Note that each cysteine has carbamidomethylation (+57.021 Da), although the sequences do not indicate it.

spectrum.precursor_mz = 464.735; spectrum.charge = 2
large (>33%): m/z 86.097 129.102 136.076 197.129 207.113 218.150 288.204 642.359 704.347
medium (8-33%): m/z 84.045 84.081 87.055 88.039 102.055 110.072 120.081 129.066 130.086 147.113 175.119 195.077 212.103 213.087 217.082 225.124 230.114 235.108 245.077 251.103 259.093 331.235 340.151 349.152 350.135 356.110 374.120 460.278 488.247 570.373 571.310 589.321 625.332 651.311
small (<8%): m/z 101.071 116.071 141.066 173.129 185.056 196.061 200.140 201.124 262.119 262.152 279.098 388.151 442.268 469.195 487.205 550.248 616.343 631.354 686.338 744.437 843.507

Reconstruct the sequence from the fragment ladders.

The precursor is at m/z 464.735, its charge is 2+, and its neutral mass is 927.455 Da.

y ladder, starting at 19.018 for water plus a proton, read from the C-terminus:
y1 147.113: +128.095 = K
y2 218.150: +71.037 = A
y3 331.235: +113.085 = L/I
y4 460.278: +129.043 = E
y5 589.321: +129.043 = E
y6 704.347: +115.026 = D
Intact peptide (MH+) less the final y ion: 224.12 = a gap of unknown composition

b ladder from the N-terminus, baseline proton = 1.007:
b? 225.124: +224.117 = a gap of unknown composition
b? 340.151: +115.027 = D
b? 469.195: +129.044 = E

From these steps alone: <224.117>DEELAK. L stands for leucine or isoleucine, which have the same mass.

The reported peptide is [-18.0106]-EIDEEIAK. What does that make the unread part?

[-18.0106]-EI weighs 224.116, for the gap of 224.117.
Peptide mass: 927.455 Da (calculated).

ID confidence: 99%
Marked peaks:
  84.045 a1
  84.081 imm K-NH3
  86.097 imm L/I
  88.039 imm D
  102.055 imm E
  129.102 y1-H2O
  130.086 y1-NH3
  147.113 y1
  197.129 a2
  200.140 y2-H2O
  201.124 y2-NH3
  207.113 b2-H2O
  218.150 y2
  225.124 b2
  331.235 y3
  340.151 b3
  356.110 int. DEE-H2O
  374.120 int. DEE
  442.268 y4-H2O
  460.278 y4
  469.195 b4
  487.205 int. IDEE
  571.310 y5-H2O
  589.321 y5
  686.338 y6-H2O
  704.347 y6